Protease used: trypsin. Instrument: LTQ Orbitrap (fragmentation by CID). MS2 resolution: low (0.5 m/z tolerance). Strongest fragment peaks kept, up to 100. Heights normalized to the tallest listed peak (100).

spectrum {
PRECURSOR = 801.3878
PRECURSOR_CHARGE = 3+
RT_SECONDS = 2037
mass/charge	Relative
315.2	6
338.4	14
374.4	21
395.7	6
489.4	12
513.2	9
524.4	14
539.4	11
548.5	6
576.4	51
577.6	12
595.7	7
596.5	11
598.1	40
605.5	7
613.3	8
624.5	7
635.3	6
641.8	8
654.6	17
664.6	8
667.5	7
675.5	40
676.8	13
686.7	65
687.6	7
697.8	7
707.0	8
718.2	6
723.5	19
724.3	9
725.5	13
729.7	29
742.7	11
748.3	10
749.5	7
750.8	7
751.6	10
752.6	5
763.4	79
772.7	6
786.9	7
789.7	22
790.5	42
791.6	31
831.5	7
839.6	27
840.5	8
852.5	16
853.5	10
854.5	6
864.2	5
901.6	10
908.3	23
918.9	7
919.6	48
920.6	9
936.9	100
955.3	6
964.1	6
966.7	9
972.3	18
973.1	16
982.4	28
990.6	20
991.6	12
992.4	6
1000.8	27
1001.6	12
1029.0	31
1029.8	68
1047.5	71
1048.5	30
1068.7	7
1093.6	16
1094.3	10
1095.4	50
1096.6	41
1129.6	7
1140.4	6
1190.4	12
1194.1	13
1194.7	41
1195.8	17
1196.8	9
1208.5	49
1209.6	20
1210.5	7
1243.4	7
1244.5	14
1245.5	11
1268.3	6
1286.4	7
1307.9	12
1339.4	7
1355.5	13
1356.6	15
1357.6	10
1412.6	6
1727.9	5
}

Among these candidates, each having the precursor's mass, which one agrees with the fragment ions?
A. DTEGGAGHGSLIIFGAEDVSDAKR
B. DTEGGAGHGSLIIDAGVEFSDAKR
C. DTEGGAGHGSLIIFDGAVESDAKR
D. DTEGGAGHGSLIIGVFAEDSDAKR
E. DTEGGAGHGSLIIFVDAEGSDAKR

A.

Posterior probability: 99%
Identified fragments: 338.4 = y6^2, 374.4 = y3, 395.7 = y7^2, 489.4 = y4, 513.2 = b6-H2O, 524.4 = y10^2, 539.4 = b12-H2O^2, 548.5 = b12^2, 576.4 = y5, 577.6 = y5 M+1, 598.1 = y11^2, 654.6 = y12^2, 667.5 = y20^3, 675.5 = y6, 686.7 = y21^3, 707.0 = b15^2, 725.5 = b8, 729.7 = y22^3, 742.7 = b16^2, 763.4 = y23^3, 790.5 = y7, 839.6 = y16^2, 901.6 = y8-H2O, 908.3 = y17^2, 919.6 = y8, 920.6 = y8 M+1, 936.9 = y18^2, 972.3 = y19^2, 982.4 = b11, 990.6 = y9, 991.6 = y9 M+1, 1000.8 = y20^2, 1029.0 = y21^2, 1047.5 = y10, 1048.5 = y10 M+1, 1093.6 = y22^2, 1095.4 = b12, 1194.7 = y11, 1195.8 = y11 M+1, 1208.5 = b13, 1209.6 = b13 M+1, 1307.9 = y12, 1412.6 = b15, 1727.9 = b18